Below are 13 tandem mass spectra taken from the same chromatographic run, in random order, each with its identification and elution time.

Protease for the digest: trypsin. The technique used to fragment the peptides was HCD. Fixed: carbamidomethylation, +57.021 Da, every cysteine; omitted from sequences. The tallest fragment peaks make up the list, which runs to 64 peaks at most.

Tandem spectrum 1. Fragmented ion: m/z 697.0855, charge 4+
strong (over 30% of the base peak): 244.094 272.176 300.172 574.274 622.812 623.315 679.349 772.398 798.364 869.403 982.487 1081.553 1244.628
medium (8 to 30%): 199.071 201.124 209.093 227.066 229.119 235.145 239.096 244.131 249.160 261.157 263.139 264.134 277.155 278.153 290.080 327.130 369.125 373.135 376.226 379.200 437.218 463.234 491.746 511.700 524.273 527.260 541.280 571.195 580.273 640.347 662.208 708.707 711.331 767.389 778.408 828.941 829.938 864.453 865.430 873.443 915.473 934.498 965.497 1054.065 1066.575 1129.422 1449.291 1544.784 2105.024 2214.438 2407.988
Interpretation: DQECEPPTTALWLYVLASHHFDR (firm)
Assigned peaks: b2-NH3+ (227.066), internal-YV-CO (235.145), b2+ (244.094), internal-LY-CO (249.160), internal-YV (263.139), internal-LW-CO (272.176), internal-LY (277.155), internal-EC (290.080), internal-LW (300.172), b3+ (373.135), internal-LYV (376.226), y3+ (437.218), internal-WLY (463.234), y8++ (491.746), y9++ (541.280), y4+ (574.274), y10++ (622.812), y10++ M+1 (623.315), b5+ (662.208), y11++ (679.349), y18+++ (708.707), y5+ (711.331), y12++ (772.398), y6+ (798.364), y13++ (828.941), y14++ (864.453), y7+ (869.403), y16++ (965.497), y8+ (982.487), y9+ (1081.553), y10+ (1244.628)
RT: 80.0 min

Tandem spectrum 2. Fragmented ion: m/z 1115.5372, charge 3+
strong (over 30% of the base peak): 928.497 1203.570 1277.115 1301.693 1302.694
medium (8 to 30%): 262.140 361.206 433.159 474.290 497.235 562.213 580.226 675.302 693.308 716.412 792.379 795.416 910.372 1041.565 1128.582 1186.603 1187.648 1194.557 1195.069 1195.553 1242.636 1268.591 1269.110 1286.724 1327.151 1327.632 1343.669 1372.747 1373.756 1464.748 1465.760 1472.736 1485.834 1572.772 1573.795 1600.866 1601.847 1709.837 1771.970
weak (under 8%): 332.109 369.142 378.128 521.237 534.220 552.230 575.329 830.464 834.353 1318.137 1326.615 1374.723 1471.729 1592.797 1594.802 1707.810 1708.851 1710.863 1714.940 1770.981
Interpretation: TTDDFLVFPANENNGHTQTNSFVGYWITR (good)
Assigned peaks: internal-TDD (332.109), internal-DDF (378.128), b4+ (433.159), a5+ (552.230), b5-H2O+ (562.213), y4+ (575.329), b5+ (580.226), b6-H2O+ (675.302), b6+ (693.308), b7+ (792.379), y6+ (795.416), y8+ (1041.565), y9+ (1128.582), y21-H2O++ (1194.557), y21-NH3++ (1195.069), y21++ (1203.570), y10+ (1242.636), y22-NH3++ (1268.591), y22++ (1277.115), y23-NH3++ (1318.137), y23++ (1326.615), y11+ (1343.669), y12+ (1471.729), y12+ M+1 (1472.736), y13+ (1572.772), y14+ (1709.837)
RT: 76.7 min

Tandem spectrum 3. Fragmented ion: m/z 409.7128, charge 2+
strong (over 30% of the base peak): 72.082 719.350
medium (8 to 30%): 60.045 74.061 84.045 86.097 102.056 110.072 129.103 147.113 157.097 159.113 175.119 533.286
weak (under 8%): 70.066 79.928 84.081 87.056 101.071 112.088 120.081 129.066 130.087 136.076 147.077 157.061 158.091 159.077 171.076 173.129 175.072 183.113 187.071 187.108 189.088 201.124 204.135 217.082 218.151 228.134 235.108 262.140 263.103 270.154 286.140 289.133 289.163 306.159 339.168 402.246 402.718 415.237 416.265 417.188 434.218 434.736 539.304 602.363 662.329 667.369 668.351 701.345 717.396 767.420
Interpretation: VGEVQMR (firm)
Assigned peaks: imm V (72.082), imm E-H2O (84.045), imm Q (101.071), imm E (102.056), imm R-NH3 (112.088), a2+ (129.103), b2+ (157.097), y1-NH3+ (158.091), internal-GE-CO (159.077), y1+ (175.119), internal-GE (187.071), internal-VQ (228.134), b3+ (286.140), y2-NH3+ (289.133), y2+ (306.159), y3-NH3+ (417.188), y3+ (434.218), y4+ (533.286), y5+ (662.329), y6-H2O+ (701.345), y6+ (719.350)
RT: 13.2 min

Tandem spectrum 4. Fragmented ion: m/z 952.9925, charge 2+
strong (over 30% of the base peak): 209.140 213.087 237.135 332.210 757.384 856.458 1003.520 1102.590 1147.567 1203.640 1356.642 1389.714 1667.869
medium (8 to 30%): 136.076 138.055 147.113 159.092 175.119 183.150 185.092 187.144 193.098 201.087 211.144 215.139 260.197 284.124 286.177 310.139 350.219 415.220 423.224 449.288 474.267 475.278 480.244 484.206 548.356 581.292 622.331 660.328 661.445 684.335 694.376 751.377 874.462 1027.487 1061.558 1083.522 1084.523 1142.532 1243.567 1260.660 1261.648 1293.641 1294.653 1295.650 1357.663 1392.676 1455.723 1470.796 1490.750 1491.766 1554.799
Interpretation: TLAETWTVFVPADEAVR (firm)
Assigned peaks: imm W (159.092), y1+ (175.119), a2+ (187.144), b2+ (215.139), internal-PAD (284.124), b3+ (286.177), b4+ (415.220), y4+ (474.267), internal-PADEA (484.206), y6+ (660.328), b6-H2O+ (684.335), y7+ (757.384), y8+ (856.458), y9+ (1003.520), y10+ (1102.590), y11+ (1203.640), y12+ (1389.714)
Probable co-eluting peptide: HVLVVLTDMSSYAEALR/2 at m/z 952.51, with b2+ (237.135), b3+ (350.219), b4+ (449.288), b5+ (548.356), y9+ (1027.487), y11+ (1243.567), y12+ (1356.642), y13+ (1455.723), y15+ (1667.869)
RT: 69.1 min

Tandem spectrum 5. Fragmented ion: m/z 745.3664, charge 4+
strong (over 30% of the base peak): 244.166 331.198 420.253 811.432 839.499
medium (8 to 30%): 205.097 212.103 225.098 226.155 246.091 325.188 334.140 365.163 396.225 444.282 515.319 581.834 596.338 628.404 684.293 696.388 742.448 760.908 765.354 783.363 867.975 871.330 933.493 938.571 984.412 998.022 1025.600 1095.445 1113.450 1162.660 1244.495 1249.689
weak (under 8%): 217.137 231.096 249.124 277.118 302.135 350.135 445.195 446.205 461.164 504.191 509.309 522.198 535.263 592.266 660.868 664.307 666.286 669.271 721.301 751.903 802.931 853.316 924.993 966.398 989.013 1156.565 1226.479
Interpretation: GMGFEFSDIEMLTEAASHSVPNIAISPK (firm)
Assigned peaks: internal-GF (205.097), internal-PN (212.103), internal-SH (225.098), y2-H2O+ (226.155), internal-TE (231.096), y2+ (244.166), b3+ (246.091), internal-FE-CO (249.124), internal-FE (277.118), internal-TEA (302.135), internal-PNI (325.188), y3+ (331.198), internal-GFE (334.140), internal-FSD (350.135), internal-PNIA (396.225), y8++ (420.253), y4+ (444.282), internal-SDIE (445.195), b5-H2O+ (504.191), internal-PNIAI (509.309), y5+ (515.319), b5+ (522.198), y11++ (581.834), internal-PNIAIS (596.338), y6+ (628.404), y13++ (660.868), b6+ (669.271), y14++ (696.388), y7+ (742.448), y15-H2O++ (751.903), y15++ (760.908), y16++ (811.432), y8+ (839.499), b8-H2O+ (853.316), y17++ (867.975), b8+ (871.330), y18++ (933.493), y9+ (938.571), b9-H2O+ (966.398), b9+ (984.412), y19-H2O++ (989.013), y19++ (998.022), y10+ (1025.600), b10-H2O+ (1095.445), b10+ (1113.450), y11+ (1162.660), b11-H2O+ (1226.479), b11+ (1244.495), y12+ (1249.689)
RT: 88.7 min

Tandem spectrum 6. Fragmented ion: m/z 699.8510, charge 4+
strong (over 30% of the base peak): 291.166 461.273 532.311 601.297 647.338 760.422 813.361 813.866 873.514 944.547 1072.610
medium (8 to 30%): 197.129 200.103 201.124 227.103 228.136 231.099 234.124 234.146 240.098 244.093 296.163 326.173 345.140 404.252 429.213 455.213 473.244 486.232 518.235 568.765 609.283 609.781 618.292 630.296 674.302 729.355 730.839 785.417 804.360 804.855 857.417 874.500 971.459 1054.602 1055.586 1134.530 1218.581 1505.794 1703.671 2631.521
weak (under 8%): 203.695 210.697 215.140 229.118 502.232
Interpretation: VPEFQQQNYTENFVQAILDAGLGSK (firm)
Assigned peaks: b2+ (197.129), internal-QA (200.103), internal-LD-CO (201.124), internal-PE (227.103), internal-VQ (228.136), internal-LD (229.118), internal-TE (231.099), y2+ (234.146), internal-EN (244.093), y3+ (291.166), b3+ (326.173), internal-TEN (345.140), y4+ (404.252), y5+ (461.273), b4+ (473.244), internal-PEFQ (502.232), y6+ (532.311), b5+ (601.297), y7+ (647.338), b6+ (729.355), y8+ (760.422), b7+ (857.417), y9+ (873.514), y10+ (944.547), b8+ (971.459), y11-H2O+ (1054.602), y11-NH3+ (1055.586), y11+ (1072.610), b9+ (1134.530)
RT: 94.1 min

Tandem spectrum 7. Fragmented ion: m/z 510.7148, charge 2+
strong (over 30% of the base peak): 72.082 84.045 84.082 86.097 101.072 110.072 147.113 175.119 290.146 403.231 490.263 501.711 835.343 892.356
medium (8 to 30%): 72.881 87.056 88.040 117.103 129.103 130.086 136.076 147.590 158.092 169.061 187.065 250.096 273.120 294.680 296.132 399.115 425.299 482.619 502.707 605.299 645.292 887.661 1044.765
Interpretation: QGDDDSIDR (firm)
Assigned peaks: imm Q-NH3 (84.045), imm L/I (86.097), imm D (88.040), a1+ (101.072), a2+ (158.092), b2-NH3+ (169.061), y1+ (175.119), a3+ (273.120), y2+ (290.146), b4-NH3+ (399.115), y3+ (403.231), y4+ (490.263), precursor-H2O++ (501.711), y7+ (835.343)
RT: 9.0 min

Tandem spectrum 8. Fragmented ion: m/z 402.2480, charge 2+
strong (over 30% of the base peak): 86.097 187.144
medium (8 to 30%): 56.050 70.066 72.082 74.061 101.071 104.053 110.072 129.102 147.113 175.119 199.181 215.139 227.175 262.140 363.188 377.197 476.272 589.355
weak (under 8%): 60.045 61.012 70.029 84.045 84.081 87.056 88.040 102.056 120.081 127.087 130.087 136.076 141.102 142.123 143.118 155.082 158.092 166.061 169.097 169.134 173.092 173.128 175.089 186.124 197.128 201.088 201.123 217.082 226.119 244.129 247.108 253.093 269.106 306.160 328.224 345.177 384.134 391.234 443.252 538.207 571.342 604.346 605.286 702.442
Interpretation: TLLITDK (firm)
Assigned peaks: a1+ (74.061), imm K-NH3 (84.081), imm L/I (86.097), imm D (88.040), y1-H2O+ (129.102), y1-NH3+ (130.087), y1+ (147.113), a2+ (187.144), b2-H2O+ (197.128), internal-LL-CO (199.181), b2+ (215.139), internal-TD (217.082), internal-LL (227.175), y2-H2O+ (244.129), y2+ (262.140), b3+ (328.224), y3-H2O+ (345.177), y3+ (363.188), internal-LITD (443.252), y4+ (476.272), y5-H2O+ (571.342), y5+ (589.355), y6+ (702.442)
RT: 24.9 min

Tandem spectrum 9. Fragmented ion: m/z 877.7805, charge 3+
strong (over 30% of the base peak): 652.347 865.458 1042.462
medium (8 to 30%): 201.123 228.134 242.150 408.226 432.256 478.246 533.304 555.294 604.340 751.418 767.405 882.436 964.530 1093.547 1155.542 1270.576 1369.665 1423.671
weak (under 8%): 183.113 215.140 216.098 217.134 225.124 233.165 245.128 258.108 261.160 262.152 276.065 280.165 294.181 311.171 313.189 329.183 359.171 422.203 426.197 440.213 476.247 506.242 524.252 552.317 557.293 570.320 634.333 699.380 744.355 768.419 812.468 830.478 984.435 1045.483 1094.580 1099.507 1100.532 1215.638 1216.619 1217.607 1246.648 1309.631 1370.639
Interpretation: LQAGTVFINTYNDTEVNVPFGGFK (firm)
Assigned peaks: internal-TV-H2O (183.113), internal-TV (201.123), internal-NT (216.098), internal-PF-CO (217.134), b2-NH3+ (225.124), internal-IN (228.134), internal-FI-CO (233.165), b2+ (242.150), internal-PF (245.128), internal-FI (261.160), y2+ (294.181), internal-NVP (311.171), b3+ (313.189), internal-INT (329.183), internal-PFGG (359.171), y4+ (408.226), internal-PFGGF (506.242), b6-H2O+ (552.317), y5+ (555.294), b6+ (570.320), y6+ (652.347), b7-H2O+ (699.380), y7+ (751.418), b8-H2O+ (812.468), b8+ (830.478), y8+ (865.458), y9+ (964.530), y12+ (1309.631), y13+ (1423.671)
RT: 72.5 min

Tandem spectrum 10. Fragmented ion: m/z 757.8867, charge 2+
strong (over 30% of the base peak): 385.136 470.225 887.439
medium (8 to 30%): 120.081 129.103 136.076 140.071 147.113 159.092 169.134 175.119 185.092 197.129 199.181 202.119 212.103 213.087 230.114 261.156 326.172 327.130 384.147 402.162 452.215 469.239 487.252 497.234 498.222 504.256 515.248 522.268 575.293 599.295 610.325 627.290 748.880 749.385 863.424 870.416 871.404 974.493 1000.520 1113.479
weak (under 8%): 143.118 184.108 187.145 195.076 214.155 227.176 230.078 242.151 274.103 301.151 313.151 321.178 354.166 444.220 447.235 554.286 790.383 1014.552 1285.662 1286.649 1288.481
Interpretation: QTDGIIPSQAGWNK (firm)
Assigned peaks: y1-H2O+ (129.103), y1+ (147.113), imm W (159.092), internal-PS (185.092), internal-II-CO (199.181), a2+ (202.119), b2-H2O+ (212.103), b2-NH3+ (213.087), internal-II (227.176), b2+ (230.114), y2+ (261.156), internal-TDG (274.103), internal-PSQ (313.151), b3-H2O+ (327.130), b4-H2O+ (384.147), b4-NH3+ (385.136), b4+ (402.162), y8++ (444.220), y3+ (447.235), a5+ (487.252), b5-H2O+ (497.234), b5-NH3+ (498.222), y4+ (504.256), b5+ (515.248), y5+ (575.293), b6-H2O+ (610.325), internal-PSQAGW (627.290), precursor-H2O++ (748.880), precursor-H2O++ M+1 (749.385), y7+ (790.383), y8-NH3+ (870.416), y8+ (887.439), y9+ (1000.520), y12+ (1285.662)
RT: 39.7 min

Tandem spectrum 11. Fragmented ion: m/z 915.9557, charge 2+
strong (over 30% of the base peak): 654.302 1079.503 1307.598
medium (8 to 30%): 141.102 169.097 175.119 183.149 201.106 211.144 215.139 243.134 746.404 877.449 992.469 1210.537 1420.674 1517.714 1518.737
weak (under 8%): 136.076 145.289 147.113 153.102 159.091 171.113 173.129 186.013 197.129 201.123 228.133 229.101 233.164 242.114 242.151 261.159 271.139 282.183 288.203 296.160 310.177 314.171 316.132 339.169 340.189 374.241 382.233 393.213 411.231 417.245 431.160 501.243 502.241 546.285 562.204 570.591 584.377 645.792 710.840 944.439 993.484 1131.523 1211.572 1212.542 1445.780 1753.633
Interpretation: ELAPLPMSDMTVEELR (firm)
Assigned peaks: internal-AP-CO (141.102), internal-AP (169.097), internal-TV-CO (173.129), y1+ (175.119), internal-PL-CO (183.149), internal-PM-CO (201.106), internal-TV (201.123), internal-PL (211.144), a2+ (215.139), internal-PM (229.101), b2+ (243.134), internal-LAP (282.183), y2+ (288.203), b3-H2O+ (296.160), b3+ (314.171), internal-PMS (316.132), b4-H2O+ (393.213), y3+ (417.245), internal-PMSD (431.160), y4+ (546.285), y11-NH3++ (645.792), y11++ (654.302), y12++ (710.840), y6+ (746.404), y7+ (877.449), y8+ (992.469), y9+ (1079.503), y10+ (1210.537), y11+ (1307.598), y12+ (1420.674)
RT: 64.1 min

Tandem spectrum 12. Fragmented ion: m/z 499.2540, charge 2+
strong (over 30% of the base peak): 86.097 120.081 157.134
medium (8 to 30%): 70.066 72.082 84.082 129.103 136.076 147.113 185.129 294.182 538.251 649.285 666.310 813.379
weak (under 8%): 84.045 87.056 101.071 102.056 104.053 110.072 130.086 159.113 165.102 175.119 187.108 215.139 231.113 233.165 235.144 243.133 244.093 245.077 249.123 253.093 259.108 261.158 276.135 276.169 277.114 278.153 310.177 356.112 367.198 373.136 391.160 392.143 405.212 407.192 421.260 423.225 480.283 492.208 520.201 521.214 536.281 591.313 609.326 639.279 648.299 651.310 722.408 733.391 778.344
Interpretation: ALFQDEFK (firm)
Assigned peaks: imm E-H2O (84.045), imm K-NH3 (84.082), imm L/I (86.097), imm Q (101.071), imm E (102.056), imm F (120.081), y1-H2O+ (129.103), y1-NH3+ (130.086), y1+ (147.113), a2+ (157.134), b2+ (185.129), internal-LF-CO (233.165), internal-QD (244.093), internal-DE (245.077), internal-LF (261.158), internal-FQ (276.135), y2-H2O+ (276.169), y2+ (294.182), internal-QDE (373.136), internal-FQD (391.160), internal-DEF (392.143), y3-H2O+ (405.212), y6++ (407.192), y3+ (423.225), internal-FQDE (520.201), y4+ (538.251), y5-H2O+ (648.299), y5-NH3+ (649.285), y5+ (666.310), y6+ (813.379)
RT: 43.1 min

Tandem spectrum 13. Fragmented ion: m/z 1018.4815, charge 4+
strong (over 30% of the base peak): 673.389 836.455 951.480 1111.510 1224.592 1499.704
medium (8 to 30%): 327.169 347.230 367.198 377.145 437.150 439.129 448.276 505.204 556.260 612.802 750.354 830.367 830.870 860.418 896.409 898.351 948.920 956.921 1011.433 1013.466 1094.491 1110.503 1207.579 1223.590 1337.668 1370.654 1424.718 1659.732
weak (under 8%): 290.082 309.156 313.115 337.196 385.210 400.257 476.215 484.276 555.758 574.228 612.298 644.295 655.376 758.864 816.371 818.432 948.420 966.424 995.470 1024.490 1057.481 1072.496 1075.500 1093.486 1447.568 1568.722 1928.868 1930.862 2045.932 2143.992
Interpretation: VLSCQNGHVDIFECPSSLVFNDQSLICDYPQTSLK (firm)
Assigned peaks: internal-EC (290.082), internal-PQT-H2O (309.156), internal-PQT (327.169), y6++ (337.196), y3+ (347.230), internal-FND (377.145), internal-PSSL (385.210), internal-FEC (437.150), internal-CDY (439.129), y4+ (448.276), internal-VFND (476.215), internal-PSSLV (484.276), internal-FNDQ (505.204), b10++ (555.758), y9++ (556.260), b11++ (612.298), y10++ (612.802), y6-H2O+ (655.376), y6+ (673.389), b13++ (750.354), y7-H2O+ (818.432), b14++ (830.367), b14++ M+1 (830.870), y7+ (836.455), b8+ (896.409), y8+ (951.480), b17-H2O++ (956.921), b9+ (995.470), b18-H2O++ (1013.466), b10-NH3+ (1093.486), y9-NH3+ (1094.491), b10+ (1110.503), y9+ (1111.510), y10-NH3+ (1207.579), b11+ (1223.590), y10+ (1224.592), y11+ (1337.668), b12+ (1370.654), y12+ (1424.718), b13+ (1499.704), b14+ (1659.732), b17+ (1930.862)
RT: 75.0 min